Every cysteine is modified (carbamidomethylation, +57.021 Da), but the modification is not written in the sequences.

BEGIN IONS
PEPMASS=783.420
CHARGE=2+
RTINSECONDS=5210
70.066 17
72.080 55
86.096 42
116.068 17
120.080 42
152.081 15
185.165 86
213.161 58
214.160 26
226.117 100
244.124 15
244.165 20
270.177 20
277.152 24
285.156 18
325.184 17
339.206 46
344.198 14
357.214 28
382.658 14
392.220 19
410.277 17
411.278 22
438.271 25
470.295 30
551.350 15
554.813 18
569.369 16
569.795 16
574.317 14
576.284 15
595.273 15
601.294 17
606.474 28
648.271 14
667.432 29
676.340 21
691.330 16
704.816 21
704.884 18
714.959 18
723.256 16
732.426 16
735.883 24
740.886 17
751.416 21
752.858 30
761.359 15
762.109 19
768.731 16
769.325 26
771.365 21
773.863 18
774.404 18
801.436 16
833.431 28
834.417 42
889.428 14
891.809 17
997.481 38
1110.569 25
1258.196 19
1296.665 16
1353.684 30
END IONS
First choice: LVGSVLYSAVN[Deamidated]DLSK
Conf.: 0.80
Precursor neutral mass: 1564.825 Da
Fragment annotation:
72.08  V immonium
86.10  L/I immonium
185.17  a2
213.16  b2
270.18  b3
339.21  b4-H2O
357.21  b4
438.27  b5-H2O
551.35  b6-H2O
569.37  b6
676.34  y6
732.43  b7
774.40  precursor-H2O^2
801.44  b8-H2O
834.42  y8
997.48  y9
1110.57  y10
1296.67  y12
1353.68  y13

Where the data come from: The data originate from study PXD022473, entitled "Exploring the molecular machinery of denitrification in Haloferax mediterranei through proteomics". Sample: Haloferax mediterranei ATCC 33500. The sample: strain: R-4 (ATCC 33500); material: membrane fraction (detergent micelles); genotype: wild type; treatment: anaerobic with 50 mM nitrate (denitrifying); time: 6 days anaerobic incubation; medium: 20% salt water with 0.5% yeast extract; extract: Triton X-100 solubilised membrane proteins; method: reversed-phase peptide LC, positive ESI QTOF, Auto MS/MS. The proteins had been digested by trypsin. The data were collected using CID fragmentation.